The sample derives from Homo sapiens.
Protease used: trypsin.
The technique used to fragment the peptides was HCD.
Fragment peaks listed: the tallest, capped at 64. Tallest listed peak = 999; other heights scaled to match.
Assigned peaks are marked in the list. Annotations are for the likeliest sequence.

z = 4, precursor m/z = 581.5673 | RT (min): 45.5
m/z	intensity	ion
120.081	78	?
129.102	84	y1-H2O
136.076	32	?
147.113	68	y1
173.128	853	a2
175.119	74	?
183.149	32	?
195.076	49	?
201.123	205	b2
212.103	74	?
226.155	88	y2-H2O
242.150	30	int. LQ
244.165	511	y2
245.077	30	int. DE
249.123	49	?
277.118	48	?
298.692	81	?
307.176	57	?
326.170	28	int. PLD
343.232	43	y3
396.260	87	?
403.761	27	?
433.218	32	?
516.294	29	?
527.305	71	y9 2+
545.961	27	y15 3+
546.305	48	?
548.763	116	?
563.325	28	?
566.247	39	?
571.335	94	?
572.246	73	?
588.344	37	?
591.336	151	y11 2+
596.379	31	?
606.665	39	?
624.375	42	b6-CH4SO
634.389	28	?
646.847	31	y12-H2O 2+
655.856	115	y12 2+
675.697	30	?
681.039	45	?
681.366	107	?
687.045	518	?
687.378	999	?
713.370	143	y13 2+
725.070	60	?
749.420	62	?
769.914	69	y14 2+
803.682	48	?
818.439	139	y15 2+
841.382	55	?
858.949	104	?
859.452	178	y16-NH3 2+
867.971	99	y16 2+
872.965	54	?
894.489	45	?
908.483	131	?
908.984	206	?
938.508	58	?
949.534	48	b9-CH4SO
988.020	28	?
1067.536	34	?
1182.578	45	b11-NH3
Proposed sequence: SLLQM[Oxidation]VPLDEGASERPLQVPK, strong
Elemental formula: C101H171N27O33S | Monoisotopic mass: 2322.2253 Da | Precursor error: +6.3 ppm | Cleavages seen: 11 of 20 | Protein: Inositol polyphosphate 5-phosphatase OCRL (OCRL, Q01968) | Location: 716-736 | Observed mass: 2322.240 Da | Order taken from the database: S1-L2, L3-M5, G11-A12, S13-Q18